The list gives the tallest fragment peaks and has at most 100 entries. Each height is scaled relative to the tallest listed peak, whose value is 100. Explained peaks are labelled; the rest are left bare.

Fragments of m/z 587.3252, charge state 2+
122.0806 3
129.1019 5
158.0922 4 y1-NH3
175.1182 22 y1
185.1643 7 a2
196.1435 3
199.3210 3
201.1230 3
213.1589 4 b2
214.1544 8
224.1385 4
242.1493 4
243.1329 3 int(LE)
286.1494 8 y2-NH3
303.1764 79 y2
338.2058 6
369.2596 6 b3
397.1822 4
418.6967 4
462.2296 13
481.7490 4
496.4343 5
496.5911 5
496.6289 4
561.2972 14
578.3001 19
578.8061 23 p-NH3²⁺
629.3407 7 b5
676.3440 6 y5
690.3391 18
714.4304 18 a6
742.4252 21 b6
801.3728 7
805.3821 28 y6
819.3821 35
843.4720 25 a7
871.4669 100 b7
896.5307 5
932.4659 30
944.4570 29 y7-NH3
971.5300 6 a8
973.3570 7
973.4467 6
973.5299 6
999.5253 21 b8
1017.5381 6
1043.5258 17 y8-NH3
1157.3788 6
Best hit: IVREMLEQR (prob. 99%)
Theoretical neutral mass: 1172.6336 Da | Mass error: +1.9 ppm | Bonds covered: 7 of 8 | Source protein: Clathrin heavy chain (SS50377_14164, V6LQ88) | Protein positions: 940-948 | Taxon: Spironucleus salmonicida | Observed mass: 1172.636 Da

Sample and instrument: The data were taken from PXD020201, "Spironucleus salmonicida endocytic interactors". Sample organism: Spironucleus salmonicida. Sample details: extract: native anti-HA co-immunoprecipitation eluate. Digestion of the proteins employed trypsin. Instrument = Orbitrap Fusion Lumos.